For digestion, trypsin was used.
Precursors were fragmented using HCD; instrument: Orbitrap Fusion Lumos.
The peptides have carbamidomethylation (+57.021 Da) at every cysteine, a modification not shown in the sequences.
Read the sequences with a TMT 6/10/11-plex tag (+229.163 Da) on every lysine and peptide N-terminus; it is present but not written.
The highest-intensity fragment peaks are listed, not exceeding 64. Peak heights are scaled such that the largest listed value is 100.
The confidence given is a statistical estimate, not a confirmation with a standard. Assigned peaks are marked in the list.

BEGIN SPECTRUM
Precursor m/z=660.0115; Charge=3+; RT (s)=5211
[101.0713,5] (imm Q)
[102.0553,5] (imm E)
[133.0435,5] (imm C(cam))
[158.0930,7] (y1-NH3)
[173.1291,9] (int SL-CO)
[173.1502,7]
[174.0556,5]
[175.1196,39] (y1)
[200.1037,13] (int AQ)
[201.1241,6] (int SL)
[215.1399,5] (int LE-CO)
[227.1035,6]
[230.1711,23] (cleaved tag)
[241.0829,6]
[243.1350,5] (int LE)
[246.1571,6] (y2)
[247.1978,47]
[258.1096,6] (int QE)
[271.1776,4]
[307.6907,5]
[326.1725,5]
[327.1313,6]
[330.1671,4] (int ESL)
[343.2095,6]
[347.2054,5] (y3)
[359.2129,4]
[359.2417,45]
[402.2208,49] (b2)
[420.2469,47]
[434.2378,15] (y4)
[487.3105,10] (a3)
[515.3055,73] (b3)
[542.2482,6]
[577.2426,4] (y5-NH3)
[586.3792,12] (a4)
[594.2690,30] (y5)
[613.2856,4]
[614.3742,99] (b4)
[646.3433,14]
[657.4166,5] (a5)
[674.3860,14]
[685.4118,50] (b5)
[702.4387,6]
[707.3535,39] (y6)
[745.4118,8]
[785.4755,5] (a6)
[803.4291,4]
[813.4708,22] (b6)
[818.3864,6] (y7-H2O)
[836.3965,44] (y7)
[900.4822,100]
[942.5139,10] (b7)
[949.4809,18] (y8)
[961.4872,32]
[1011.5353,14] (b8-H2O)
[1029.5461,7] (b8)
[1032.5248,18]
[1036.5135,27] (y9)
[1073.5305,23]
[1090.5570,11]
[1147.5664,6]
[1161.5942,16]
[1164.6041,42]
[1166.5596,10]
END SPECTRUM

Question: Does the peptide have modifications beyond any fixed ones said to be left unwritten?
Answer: No, none.

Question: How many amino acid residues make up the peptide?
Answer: Its length is 16 residues.

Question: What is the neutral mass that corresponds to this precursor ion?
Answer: 1977.013 Da [(m/z − 1.00728) × 3].

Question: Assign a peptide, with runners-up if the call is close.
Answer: GDIVAQESLELCSTAR
Confidence: 99%
Close rivals: nothing close

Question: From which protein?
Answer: Polymer-forming cytoskeletal protein (Dhaf_4436, B8FVN9), residues 82 to 97.

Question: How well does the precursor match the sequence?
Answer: Against the calculated m/z of 660.0086, the error is +4.4 ppm.